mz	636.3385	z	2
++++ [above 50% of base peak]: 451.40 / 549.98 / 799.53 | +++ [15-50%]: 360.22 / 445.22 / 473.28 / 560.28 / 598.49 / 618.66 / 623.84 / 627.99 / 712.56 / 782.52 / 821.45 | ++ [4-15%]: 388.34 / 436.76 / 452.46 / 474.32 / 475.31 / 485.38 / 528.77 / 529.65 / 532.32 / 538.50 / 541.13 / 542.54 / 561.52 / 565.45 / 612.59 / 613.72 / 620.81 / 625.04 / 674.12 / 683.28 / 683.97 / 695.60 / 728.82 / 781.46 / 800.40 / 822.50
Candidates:
#1 (+42.01)-MEGISNFK(+304.21) (confidence 99%)
PTMs: acetylation on the N-terminus and a TMTpro tag on K8; Elemental formula: C50[13C]7H91N11[15N]2O17S; Precursor error: +5.7 ppm; Intensity explained: 69%; Taxon: Homo sapiens
Ions assigned: [(360.22, "b3"), (451.40, "y1"), (452.46, "y1 M+1"), (473.28, "b4"), (474.32, "b4 M+1"), (485.38, "y6++"), (532.32, "a5"), (549.98, "y7++"), (560.28, "b5"), (598.49, "y2"), (712.56, "y3"), (781.46, "y4-H2O"), (782.52, "y4-NH3"), (799.53, "y4"), (800.40, "y4 M+1"), (821.45, "b7"), (822.50, "b7 M+1")]

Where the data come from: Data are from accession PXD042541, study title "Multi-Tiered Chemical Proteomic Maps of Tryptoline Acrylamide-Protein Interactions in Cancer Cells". Sample from Homo sapiens. Conditions of this sample: strain: Ramos; material: cells. Digestion was done with trypsin. Fragmentation type: CID. Fragments were measured at unit resolution, so match them within 0.5 m/z.